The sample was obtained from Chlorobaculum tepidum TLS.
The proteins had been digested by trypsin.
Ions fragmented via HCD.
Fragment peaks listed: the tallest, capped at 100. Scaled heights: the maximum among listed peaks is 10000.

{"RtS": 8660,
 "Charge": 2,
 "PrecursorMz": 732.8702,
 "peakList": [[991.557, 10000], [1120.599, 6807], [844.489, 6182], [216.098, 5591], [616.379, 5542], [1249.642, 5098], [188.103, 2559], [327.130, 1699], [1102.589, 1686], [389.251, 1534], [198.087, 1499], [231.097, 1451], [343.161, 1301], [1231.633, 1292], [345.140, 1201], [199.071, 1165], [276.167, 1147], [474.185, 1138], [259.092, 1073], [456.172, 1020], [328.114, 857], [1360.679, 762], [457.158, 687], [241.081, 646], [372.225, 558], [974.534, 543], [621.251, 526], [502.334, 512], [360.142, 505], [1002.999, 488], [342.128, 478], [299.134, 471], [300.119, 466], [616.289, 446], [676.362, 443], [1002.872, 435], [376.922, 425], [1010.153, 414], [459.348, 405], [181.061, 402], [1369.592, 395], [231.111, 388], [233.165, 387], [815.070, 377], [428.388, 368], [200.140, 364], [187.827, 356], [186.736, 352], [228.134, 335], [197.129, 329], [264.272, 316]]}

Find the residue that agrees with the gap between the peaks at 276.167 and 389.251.
gap=113.084; residue=leucine or isoleucine (L/I); residue mass=113.084

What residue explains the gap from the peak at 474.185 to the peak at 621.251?
That is a gap of 147.066, so it matches phenylalanine (F) (residue mass 147.068).

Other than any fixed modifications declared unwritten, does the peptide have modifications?
No, nothing to report.

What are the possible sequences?
1) NTEEFIDNILTR [0.99]

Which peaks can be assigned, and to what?
991.557: y8, 1120.599: y9, 844.489: y7, 216.098: b2, 616.379: y5, 1249.642: y10, 188.103: a2, 327.130: b3-H2O, 1102.589: y9-H2O, 389.251: y3, 198.087: b2-H2O, 231.097: int. TE, 343.161: int. IDN, 1231.633: y10-H2O, 345.140: b3, 199.071: b2-NH3, 276.167: y2, 474.185: b4, 259.092: int. EE, 456.172: b4-H2O, 328.114: b3-NH3, 457.158: b4-NH3, 241.081: int. EE-H2O, 372.225: y3-NH3, 974.534: y8-NH3, 621.251: b5, 502.334: y4, 360.142: int. TEE, 342.128: int. TEE-H2O, 200.140: int. NI-CO, 228.134: int. NI

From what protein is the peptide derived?
Protein translocase subunit SecY (secY, Q8KAJ1), residues 356 to 367.

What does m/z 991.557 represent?
The peak at m/z 991.557 is assigned to y8, which represents the last 8 residues (FIDNILTR), charge 1+.

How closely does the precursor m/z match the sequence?
The m/z should be 732.8701 in theory, so the error is +0.2 ppm.